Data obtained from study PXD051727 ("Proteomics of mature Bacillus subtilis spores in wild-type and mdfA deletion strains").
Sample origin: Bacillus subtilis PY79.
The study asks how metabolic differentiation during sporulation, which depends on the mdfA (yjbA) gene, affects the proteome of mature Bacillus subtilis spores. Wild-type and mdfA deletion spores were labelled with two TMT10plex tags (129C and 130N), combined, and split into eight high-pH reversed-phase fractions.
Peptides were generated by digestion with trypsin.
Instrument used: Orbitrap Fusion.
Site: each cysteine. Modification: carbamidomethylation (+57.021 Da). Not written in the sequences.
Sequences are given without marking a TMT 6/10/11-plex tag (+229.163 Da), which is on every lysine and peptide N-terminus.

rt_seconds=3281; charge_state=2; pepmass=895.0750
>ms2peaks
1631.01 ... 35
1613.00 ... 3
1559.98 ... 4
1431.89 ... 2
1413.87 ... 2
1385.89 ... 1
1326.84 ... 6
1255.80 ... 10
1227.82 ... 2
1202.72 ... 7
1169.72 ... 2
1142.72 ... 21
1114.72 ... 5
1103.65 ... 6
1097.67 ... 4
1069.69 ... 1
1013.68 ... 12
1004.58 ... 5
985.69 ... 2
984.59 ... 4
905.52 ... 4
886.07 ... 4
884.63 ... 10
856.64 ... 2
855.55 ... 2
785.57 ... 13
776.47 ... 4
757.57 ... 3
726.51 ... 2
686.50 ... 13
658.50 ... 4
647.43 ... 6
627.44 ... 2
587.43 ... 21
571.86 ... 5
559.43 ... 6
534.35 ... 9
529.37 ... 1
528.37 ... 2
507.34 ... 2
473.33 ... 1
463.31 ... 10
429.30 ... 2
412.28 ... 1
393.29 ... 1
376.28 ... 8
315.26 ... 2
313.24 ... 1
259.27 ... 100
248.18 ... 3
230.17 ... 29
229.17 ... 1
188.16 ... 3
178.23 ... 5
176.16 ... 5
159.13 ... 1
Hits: {"KVVVEEIASK": 0.99}
Modified residues: only the fixed ones
Chemical formula: C73[13C]12H148N15[15N]3O22
Monoisotopic mass: 1788.1329 Da
Explained intensity: 54%
Bond coverage: 9 of 9
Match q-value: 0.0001
Source protein: Large ribosomal subunit protein uL10 (rplJ, P42923)
Protein positions: 9-18
Organism: Bacillus subtilis
Precursor neutral mass: 1788.135 Da
Ion assignments:
m/z 230.17: whole tag
m/z 587.43: b1
m/z 1142.72: b6
m/z 785.57: b3
m/z 686.50: b2
m/z 1013.68: b5
m/z 463.31: y2
m/z 884.63: b4
m/z 1255.80: b7
m/z 534.35: y3
m/z 376.28: y1
m/z 1202.72: y9
m/z 1326.84: b8
m/z 1103.65: y8
m/z 647.43: y4
m/z 559.43: a1
m/z 1004.58: y7
m/z 1114.72: a6
m/z 571.86: b6²⁺
m/z 905.52: y6
m/z 776.47: y5
m/z 886.07: precursor-H2O²⁺
m/z 658.50: a2
m/z 757.57: a3
m/z 1413.87: b9
m/z 856.64: a4
m/z 985.69: a5
m/z 1227.82: a7
m/z 507.34: b5²⁺